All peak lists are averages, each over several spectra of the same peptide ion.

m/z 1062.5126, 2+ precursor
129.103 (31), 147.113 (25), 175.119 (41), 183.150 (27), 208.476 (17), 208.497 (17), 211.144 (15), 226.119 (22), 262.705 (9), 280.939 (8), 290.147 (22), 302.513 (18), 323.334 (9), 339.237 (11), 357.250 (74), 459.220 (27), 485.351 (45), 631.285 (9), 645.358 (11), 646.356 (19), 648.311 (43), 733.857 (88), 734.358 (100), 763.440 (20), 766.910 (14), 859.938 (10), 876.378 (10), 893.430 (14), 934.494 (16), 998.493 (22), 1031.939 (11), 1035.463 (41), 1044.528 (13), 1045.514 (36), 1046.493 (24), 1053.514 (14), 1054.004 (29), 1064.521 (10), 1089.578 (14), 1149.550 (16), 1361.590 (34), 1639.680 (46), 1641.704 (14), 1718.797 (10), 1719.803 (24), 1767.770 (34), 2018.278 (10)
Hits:
1) RFGATDC[Carbamidomethyl]INPNDYDKPIK (confidence 90%)
Elemental formula: C92H142N26O30S | Intensity explained: 40% | Species: Escherichia coli | Order not shown by the fragments: R1-D6, C7-N9, P10-D12, Y13-D14, P16-I17
Matched peaks:
* 357.250 = y3
* 1639.680 = b14
* 485.351 = y4
* 648.311 = b6
* 1035.463 = b9
* 1361.590 = b12
* 1767.770 = b15
* 129.103 = y1-H2O
* 1054.004 = parent-NH3(2+)
* 147.113 = y1
* 763.440 = y6
* 1053.514 = parent-H2O(2+)
* 1089.578 = y9
* 339.237 = y3-H2O
* 631.285 = b6-NH3

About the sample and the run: The analysed material came from Escherichia coli. Fragmentation was carried out by HCD.